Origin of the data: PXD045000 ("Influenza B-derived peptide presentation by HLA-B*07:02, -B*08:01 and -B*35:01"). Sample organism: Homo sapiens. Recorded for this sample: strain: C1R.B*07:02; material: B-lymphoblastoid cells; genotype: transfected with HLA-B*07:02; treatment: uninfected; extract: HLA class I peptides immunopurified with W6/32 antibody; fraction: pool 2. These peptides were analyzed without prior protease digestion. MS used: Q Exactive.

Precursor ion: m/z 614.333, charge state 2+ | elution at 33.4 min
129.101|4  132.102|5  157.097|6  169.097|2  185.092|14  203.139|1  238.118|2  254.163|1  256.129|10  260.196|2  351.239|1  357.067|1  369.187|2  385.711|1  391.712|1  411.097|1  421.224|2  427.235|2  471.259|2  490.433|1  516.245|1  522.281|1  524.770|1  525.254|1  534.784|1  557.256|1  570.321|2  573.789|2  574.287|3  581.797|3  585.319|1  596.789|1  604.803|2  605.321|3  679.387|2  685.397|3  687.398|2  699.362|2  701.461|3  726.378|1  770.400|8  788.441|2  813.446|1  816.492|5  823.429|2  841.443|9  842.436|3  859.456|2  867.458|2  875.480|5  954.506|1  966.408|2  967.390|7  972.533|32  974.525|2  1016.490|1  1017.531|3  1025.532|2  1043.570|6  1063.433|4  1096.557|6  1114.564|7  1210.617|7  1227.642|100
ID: SPAPSTGKVEAAL
Probability: 99%
Modified residues: none | Calculated monoisotopic mass: 1226.6507 Da | Intensity explained: 32% | Order not shown by the fragments: S1-P2, G7-K8, V9-A11
Labelled peaks: y1+ at 132.102, a2+ at 157.097, b2+ at 185.092, y2+ at 203.139, b3-H2O+ at 238.118, b3+ at 256.129, y11++ at 522.281, PSTGKV internal at 570.321, precursor-H2O++ at 605.321, y7+ at 687.398, b8+ at 726.378, y8+ at 788.441, y9+ at 875.480, y10+ at 972.533, b11+ at 1025.532, y11+ at 1043.570, b12+ at 1096.557